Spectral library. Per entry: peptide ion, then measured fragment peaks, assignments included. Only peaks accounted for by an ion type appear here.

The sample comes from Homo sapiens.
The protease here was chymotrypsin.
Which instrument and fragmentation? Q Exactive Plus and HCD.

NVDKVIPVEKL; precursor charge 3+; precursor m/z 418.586
132.102	8	y1+
169.133	28	int PV-CO
185.165	40	int VI-CO
186.123	69	a2+
197.128	30	int PV
213.160	12	int VI
214.118	24	b2+
240.134	68	int EK-H2O
244.129	32	int DK
258.145	17	int EK
260.196	38	y2+
284.670	8	y5-NH3++
293.183	74	y5++
326.171	32	int PVE
329.145	10	b3+
343.196	20	int VDK
357.214	7	int VEK
371.229	24	y3-H2O+
389.239	24	y3+
439.233	7	b4-H2O+
440.210	19	b4-NH3+
454.266	21	int PVEK
456.282	9	int DKVI
457.238	27	b4+
488.305	22	y4+
528.313	7	a5+
538.296	18	b5-H2O+
539.285	19	b5-NH3+
556.308	71	b5+
567.350	6	y5-H2O+
585.360	100	y5+
669.389	7	b6+
698.438	7	y6+
Chance of being right: 0.99